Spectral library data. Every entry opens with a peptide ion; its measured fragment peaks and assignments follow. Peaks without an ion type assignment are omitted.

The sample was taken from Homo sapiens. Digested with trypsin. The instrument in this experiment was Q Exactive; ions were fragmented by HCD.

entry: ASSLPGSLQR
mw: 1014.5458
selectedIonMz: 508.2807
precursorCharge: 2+
peak_mz: [131.081, 141.066, 159.076, 175.119, 228.098, 246.108, 329.187, 341.183, 560.312, 640.341, 657.367, 857.480]
rel: [70, 89, 111, 296, 342, 74, 315, 54, 111, 64, 999, 63]
annotation: ["a2", "b2-H2O", "b2", "y1", "b3-H2O", "b3", "y6++", "b4-H2O", "y5", "y6-NH3", "y6", "y8"]
Estimated probability: 99%

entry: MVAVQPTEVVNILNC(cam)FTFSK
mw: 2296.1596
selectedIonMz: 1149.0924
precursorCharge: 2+
peak_mz: [120.080, 129.102, 143.117, 147.112, 171.112, 203.121, 228.134, 231.116, 234.144, 270.181, 299.171, 302.153, 327.167, 373.226, 401.221, 427.221, 482.262, 903.405, 940.467, 1016.487, 1129.562, 1243.612, 1244.610, 1342.698, 1768.885]
rel: [198, 60, 176, 58, 210, 312, 194, 667, 60, 77, 215, 999, 39, 177, 215, 83, 82, 155, 64, 143, 51, 75, 81, 142, 297]
annotation: ["imm F", "y1-H2O", "VA-CO internal", "y1", "VA internal", "a2", "VQ internal", "b2", "y2", "VAV internal", "AVQ internal", "b3", "QPT internal", "a4", "b4", "PTEV internal", "y4", "y7", "y16-NH3++", "y8", "y9", "y10", "y10 13C", "y11", "y15"]
Estimated probability: 99%

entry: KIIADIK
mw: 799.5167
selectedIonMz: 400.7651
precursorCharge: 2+
peak_mz: [129.102, 130.086, 147.113, 225.159, 242.186, 260.197, 300.155, 375.224, 413.239, 446.262, 524.311, 559.345, 672.430]
rel: [999, 277, 460, 60, 121, 407, 151, 41, 92, 64, 45, 175, 116]
annotation: ["y1-H2O", "y1-NH3", "y1", "b2-NH3", "b2", "y2", "IAD internal", "y3", "IIAD internal", "y4", "b5-NH3", "y5", "y6"]
Estimated probability: 98%

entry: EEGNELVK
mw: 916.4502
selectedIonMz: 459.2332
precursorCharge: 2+
peak_mz: [129.102, 130.086, 147.113, 231.097, 241.082, 246.181, 301.114, 359.265, 412.145, 414.198, 470.297, 488.308, 541.188, 602.347, 642.346, 659.371]
rel: [836, 697, 999, 212, 420, 436, 247, 202, 112, 138, 111, 140, 337, 70, 92, 572]
annotation: ["y1-H2O", "y1-NH3", "y1", "a2", "b2-H2O", "y2", "EGN internal", "y3", "b4-H2O", "GNEL internal", "y4-H2O", "y4", "b5-H2O", "y5", "y6-NH3", "y6"]
Estimated probability: 99%